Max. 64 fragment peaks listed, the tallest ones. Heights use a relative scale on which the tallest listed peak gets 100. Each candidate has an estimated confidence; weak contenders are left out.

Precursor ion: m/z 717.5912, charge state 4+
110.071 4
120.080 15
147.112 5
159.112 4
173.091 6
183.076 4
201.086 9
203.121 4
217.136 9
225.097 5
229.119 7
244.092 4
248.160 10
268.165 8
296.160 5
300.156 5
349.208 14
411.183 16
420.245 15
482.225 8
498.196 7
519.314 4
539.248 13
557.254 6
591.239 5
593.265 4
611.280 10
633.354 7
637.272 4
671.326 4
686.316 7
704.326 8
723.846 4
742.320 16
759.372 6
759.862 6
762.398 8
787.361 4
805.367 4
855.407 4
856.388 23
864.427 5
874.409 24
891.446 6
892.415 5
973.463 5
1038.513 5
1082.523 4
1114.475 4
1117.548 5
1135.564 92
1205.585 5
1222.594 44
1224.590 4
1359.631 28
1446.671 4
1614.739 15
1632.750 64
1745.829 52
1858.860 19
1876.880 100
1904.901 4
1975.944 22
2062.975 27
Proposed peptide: EAIDAGFTSVMIDASHSPFEENVATTK [very strong, 99%]
Modified residues: none
Formula: C124H191N31O45S
Error: +0.9 ppm
Bonds covered: 22 of 26
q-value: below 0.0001
Peak identities:
110.071 4 immonium H
120.080 15 immonium F
147.112 5 y1
159.112 4 unknown
173.091 6 a2
183.076 4 b2-H2O
201.086 9 b2
203.121 4 unknown
217.136 9 unknown
225.097 5 internal-SH
229.119 7 internal-ID
244.092 4 internal-EN
248.160 10 y2
268.165 8 unknown
296.160 5 b3-H2O
300.156 5 internal-AID
349.208 14 y3
411.183 16 b4-H2O
420.245 15 y4
482.225 8 b5-H2O
498.196 7 unknown
519.314 4 y5
539.248 13 b6-H2O
557.254 6 b6
591.239 5 unknown
593.265 4 unknown
611.280 10 unknown
633.354 7 y6
637.272 4 unknown
671.326 4 y12-H2O++
686.316 7 b7-H2O
704.326 8 b7
723.846 4 y13++
742.320 16 unknown
759.372 6 y14++
759.862 6 unknown
762.398 8 y7
787.361 4 b8-H2O
805.367 4 b8
855.407 4 unknown
856.388 23 unknown
864.427 5 y16-H2O++
874.409 24 b9-H2O
891.446 6 y8
892.415 5 b9
973.463 5 b10-H2O
1038.513 5 y9
1082.523 4 y20++
1114.475 4 unknown
1117.548 5 y10-H2O
1135.564 92 y10
1205.585 5 y11-NH3
1222.594 44 y11
1224.590 4 unknown
1359.631 28 y12
1446.671 4 y13
1614.739 15 y15-H2O
1632.750 64 y15
1745.829 52 y16
1858.860 19 y17-H2O
1876.880 100 y17
1904.901 4 unknown
1975.944 22 y18
2062.975 27 y19

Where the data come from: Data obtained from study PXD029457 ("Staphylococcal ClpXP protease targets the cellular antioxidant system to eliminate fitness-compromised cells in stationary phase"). The sample under study is from Staphylococcus aureus. Peptides were produced with trypsin as the protease. Acquired on Orbitrap Fusion Lumos.